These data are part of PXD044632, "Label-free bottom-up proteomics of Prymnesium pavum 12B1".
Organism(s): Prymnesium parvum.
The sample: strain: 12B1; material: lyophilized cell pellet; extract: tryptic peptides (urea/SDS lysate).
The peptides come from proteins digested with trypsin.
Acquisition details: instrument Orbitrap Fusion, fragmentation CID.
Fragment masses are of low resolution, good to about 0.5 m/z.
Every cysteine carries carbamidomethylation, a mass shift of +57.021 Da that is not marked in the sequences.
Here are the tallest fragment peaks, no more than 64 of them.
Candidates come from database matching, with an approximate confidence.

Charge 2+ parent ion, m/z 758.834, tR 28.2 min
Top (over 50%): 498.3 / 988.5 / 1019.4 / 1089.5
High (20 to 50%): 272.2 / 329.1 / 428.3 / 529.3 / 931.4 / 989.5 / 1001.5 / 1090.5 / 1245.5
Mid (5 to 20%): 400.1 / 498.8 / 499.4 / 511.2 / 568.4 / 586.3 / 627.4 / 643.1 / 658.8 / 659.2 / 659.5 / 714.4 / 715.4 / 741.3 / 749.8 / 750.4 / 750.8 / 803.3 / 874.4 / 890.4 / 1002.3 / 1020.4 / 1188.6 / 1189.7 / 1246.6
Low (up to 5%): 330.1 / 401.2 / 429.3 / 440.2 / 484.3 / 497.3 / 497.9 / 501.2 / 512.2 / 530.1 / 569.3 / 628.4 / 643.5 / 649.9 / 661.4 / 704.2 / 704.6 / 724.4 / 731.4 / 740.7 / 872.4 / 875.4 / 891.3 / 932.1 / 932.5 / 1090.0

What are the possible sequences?
AEQVTGGCSEPEPR (prob. 99%)

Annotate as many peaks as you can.
272.2 y2 | 329.1 b3 | 428.3 b4 | 429.3 b4+i | 498.3 y4 | 501.2 a5 | 511.2 b5-18 | 512.2 b5-18+i | 529.3 b5 | 530.1 b5+i | 568.4 b6-18 | 586.3 b6 | 627.4 y5 | 628.4 y5+i | 643.5 b7 | 658.8 y12^2 | 714.4 y6 | 715.4 y6+i | 749.8 prec-18^2 | 803.3 b8 | 872.4 b9-18 | 874.4 y7 | 875.4 y7+i | 890.4 b9 | 891.3 b9+i | 931.4 y8 | 988.5 y9 | 989.5 y9+i | 1001.5 b10-18 | 1002.3 b10-18+i | 1019.4 b10 | 1020.4 b10+i | 1089.5 y10 | 1188.6 y11 | 1189.7 y11+i | 1245.5 b12 | 1246.6 b12+i

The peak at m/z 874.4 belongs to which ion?
m/z 874.4 is y7: the last 7 residues (CSEPEPR), charge 1+.

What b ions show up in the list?
b3, b4, b5, b6, b7, b8, b9, b10 and b12.